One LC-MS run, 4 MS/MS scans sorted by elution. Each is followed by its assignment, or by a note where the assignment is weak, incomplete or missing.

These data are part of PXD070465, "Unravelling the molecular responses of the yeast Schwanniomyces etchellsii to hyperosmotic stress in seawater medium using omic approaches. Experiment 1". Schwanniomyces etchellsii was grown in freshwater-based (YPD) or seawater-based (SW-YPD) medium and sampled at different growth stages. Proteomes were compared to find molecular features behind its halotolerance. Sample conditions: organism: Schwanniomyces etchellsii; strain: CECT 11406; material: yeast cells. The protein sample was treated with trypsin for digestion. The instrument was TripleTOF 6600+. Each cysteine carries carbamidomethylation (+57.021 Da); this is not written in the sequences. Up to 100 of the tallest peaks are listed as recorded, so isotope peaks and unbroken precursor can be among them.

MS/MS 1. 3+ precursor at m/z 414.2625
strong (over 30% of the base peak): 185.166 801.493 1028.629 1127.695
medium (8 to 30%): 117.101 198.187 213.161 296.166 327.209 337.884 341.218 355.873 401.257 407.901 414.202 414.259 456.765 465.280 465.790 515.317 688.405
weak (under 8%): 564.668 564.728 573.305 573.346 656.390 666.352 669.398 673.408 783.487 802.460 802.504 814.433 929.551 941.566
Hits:
  IVVQLTGRLNK - very strong
Formula: C55H101N17O15; Mass error: -0.5 ppm; Explained intensity: 66%; Backbone bonds with an ion: 5 of 10; Neutral mass: 1239.766 Da
Annotation:
y6	688.405
y7	801.493
y7²⁺	401.257
y8	929.551
y8²⁺	465.280
y9	1028.629
y10	1127.695
b2	213.161
y7-H2O	783.487
y8-NH3²⁺	456.765
a2	185.166
internal VQL	341.218

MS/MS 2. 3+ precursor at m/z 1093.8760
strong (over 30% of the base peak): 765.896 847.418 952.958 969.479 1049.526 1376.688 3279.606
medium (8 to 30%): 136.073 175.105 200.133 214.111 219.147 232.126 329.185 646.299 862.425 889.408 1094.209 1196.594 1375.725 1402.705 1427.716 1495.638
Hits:
  TGTTVGEKDYPILPNHEMIITTDDEYAKK - weak
Neutral mass: 3278.606 Da
Annotation:
y12	1427.716
y14²⁺	847.418
y16²⁺	952.958
b7	646.299
b13	1375.725
b16²⁺	862.425
a3	232.126
p	3279.606
immonium Y	136.073

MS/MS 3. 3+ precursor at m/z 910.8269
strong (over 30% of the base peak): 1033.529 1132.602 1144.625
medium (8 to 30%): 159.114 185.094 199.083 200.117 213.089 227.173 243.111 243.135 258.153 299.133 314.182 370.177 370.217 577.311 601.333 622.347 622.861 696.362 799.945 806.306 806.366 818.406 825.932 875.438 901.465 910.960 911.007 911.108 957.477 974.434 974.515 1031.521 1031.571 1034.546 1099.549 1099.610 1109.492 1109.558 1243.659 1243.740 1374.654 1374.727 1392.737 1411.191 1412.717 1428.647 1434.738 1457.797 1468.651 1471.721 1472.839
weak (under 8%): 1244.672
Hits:
  LETTPKFDVLVIGGGAVGTGTALDAATR - strong
Formula: C120H200N32O40; Mass error: -0.4 ppm; Explained intensity: 30%; Backbone bonds with an ion: 6 of 27; Neutral mass: 2729.459 Da
Annotation:
y11	1033.529
y12	1132.602
b2	243.135
b10	1144.625
b11²⁺	622.347
b16²⁺	799.945
b23²⁺	1099.610
y2-H2O	258.153
b22-NH3²⁺	1034.546
internal GGGA	243.111

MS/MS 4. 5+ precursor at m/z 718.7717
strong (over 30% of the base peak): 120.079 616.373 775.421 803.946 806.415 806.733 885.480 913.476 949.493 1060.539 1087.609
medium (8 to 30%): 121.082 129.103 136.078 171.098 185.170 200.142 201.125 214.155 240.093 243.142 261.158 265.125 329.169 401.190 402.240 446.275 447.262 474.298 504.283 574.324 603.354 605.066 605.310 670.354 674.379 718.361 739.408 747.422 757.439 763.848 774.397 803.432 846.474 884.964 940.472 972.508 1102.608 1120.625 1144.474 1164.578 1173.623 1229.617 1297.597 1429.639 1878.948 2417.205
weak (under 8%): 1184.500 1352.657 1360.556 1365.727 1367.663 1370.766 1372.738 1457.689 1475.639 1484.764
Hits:
  AKQENVSGVFLPTFESHINEEINDFKLTGLGR - strong
Formula: C160H249N43O51; Mass error: +0.2 ppm; Explained intensity: 38%; Backbone bonds with an ion: 10 of 31; Neutral mass: 3588.822 Da
Annotation:
y4	402.240
y6	616.373
y8²⁺	446.275
y10	1120.625
y14²⁺	803.432
y21	2417.205
y21³⁺	806.415
b2	200.142
b6	670.354
b9	913.476
b10	1060.539
b11	1173.623
y5-H2O²⁺	243.142
y10-H2O	1102.608
a9	885.480
internal DFKL	504.283
immonium F	120.079
immonium F iso1	121.082